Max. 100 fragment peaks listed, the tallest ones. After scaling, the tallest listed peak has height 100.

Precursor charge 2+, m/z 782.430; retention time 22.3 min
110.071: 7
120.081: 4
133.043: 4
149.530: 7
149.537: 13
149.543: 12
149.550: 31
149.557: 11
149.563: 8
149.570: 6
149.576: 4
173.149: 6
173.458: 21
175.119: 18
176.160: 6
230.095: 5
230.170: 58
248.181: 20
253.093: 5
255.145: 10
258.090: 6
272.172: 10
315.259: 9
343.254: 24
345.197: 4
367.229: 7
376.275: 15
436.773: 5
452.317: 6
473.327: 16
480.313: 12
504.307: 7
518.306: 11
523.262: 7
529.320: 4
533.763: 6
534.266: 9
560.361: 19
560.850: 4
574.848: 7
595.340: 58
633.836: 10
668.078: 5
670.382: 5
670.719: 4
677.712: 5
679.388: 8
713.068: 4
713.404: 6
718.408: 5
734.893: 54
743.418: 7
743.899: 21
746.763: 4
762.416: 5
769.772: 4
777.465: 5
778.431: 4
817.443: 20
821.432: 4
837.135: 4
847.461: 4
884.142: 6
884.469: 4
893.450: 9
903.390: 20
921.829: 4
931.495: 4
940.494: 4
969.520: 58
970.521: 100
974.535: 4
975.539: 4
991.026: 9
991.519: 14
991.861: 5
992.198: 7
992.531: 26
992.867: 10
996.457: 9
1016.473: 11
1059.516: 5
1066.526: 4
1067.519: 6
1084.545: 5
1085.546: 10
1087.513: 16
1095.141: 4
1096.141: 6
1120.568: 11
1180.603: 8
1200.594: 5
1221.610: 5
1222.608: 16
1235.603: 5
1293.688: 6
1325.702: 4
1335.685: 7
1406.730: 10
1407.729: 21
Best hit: (tmt)-LHDPEGMGIIPR
P(correct): 0.99
Other possibilities: none found
Modified residues: a TMT 6/10/11-plex tag on the N-terminus | Monoisotopic mass: 1562.8442 Da | Share of listed intensity explained: 27% | Backbone bonds with an ion: 7 of 11 | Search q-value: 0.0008 | From protein: Kinesin-1 heavy chain (KIF5B, P33176) | Location: 99-110 | Neutral mass: 1562.845 Da | Order taken from the database: P4-E5, G6-G8
Peak labels: y1 (175.12), y2 (272.17), y7 (743.42), y9 (969.52), y10 (1084.55), y11 (1221.61), b1 (343.25), b2 (480.31), b3 (595.34), b5 (821.43), b8 (1066.53), b8++ (533.76), y2-NH3 (255.15), y10-NH3 (1067.52), y10-NH3++ (534.27), a1 (315.26), a2 (452.32), imm H (110.07), whole tag (230.17)

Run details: Sampled organism(s): Homo sapiens. The protein sample was treated with trypsin for digestion. Fragmentation was carried out by HCD, with Orbitrap Fusion as the instrument.